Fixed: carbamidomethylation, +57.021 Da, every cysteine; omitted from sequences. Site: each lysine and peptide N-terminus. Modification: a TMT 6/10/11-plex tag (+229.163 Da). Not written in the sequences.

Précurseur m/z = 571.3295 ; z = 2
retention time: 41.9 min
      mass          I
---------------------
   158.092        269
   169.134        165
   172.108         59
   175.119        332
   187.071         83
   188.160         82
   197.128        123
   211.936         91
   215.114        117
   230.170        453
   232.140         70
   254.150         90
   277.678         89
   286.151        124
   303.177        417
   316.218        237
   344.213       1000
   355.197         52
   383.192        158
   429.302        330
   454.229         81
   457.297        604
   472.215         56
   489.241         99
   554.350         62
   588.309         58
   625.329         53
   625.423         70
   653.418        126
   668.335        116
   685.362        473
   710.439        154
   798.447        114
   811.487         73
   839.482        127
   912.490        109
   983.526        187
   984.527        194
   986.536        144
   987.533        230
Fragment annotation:
y1 +R 175.12
y2 +G 232.14
y3 +A 303.18
y5 +GE 489.24
y6 +V 588.31
y7 +P 685.36
y8 +L 798.45
b1 +N 344.21
b2 +L 457.30
b3 +P 554.35
b4 +V 653.42
b5 +G 710.44
b6 +E 839.48
y1-NH3 158.09
y2-NH3 215.11
y3-NH3 286.15
y5-NH3 472.22
y7-NH3 668.34
a1 316.22
a2 429.30
a4 625.42
a6 811.49
internal PV-CO 169.13
internal GE 187.07
internal PV 197.13
internal PVG 254.15
internal PVGE 383.19
internal PVGEA 454.23
intact tag 230.17
Candidates, best first:
1) NLPVGEAGR 99%
Mods: only the fixed ones
Matched intensity: 83%
Cleavages seen: 8 of 8
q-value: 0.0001
Protein's organism: Mus musculus
Neutral mass: 1140.644 Da

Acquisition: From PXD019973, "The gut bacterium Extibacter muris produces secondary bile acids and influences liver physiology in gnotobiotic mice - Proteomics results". The sample derives from Mus musculus. The sample: material: liver. The proteins underwent trypsin digestion. The instrument in this experiment was Q Exactive HF.